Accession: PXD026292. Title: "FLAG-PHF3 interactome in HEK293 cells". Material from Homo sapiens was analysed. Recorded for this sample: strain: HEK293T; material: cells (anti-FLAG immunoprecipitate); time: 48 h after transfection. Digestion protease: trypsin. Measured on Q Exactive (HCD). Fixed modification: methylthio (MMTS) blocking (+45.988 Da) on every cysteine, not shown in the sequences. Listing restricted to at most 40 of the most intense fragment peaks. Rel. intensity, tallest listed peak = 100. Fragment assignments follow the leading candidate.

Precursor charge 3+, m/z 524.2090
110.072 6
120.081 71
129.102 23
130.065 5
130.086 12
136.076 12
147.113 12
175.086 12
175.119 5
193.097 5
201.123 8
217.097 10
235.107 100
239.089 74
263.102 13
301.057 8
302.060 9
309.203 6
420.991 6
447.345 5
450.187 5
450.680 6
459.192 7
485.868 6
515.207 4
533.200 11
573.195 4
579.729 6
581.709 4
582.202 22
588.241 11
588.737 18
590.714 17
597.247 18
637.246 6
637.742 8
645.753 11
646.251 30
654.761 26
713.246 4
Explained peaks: {"a2": 235.11, "immonium F": 120.08, "y11-NH3²⁺": 646.25, "y11²⁺": 654.76, "y1-H2O": 129.10, "y10²⁺": 597.25, "y10-NH3²⁺": 588.74, "b2": 263.10, "y1": 147.11, "y1-NH3": 130.09, "y11-H2O²⁺": 645.75, "y10-H2O²⁺": 588.24, "y12³⁺": 485.87, "y9-NH3²⁺": 515.21}
Rank 1: DFDFESANAQFNK and a calcium ion in place of two protons (+37.947 Da), position not fixed by the fragments, probability 35%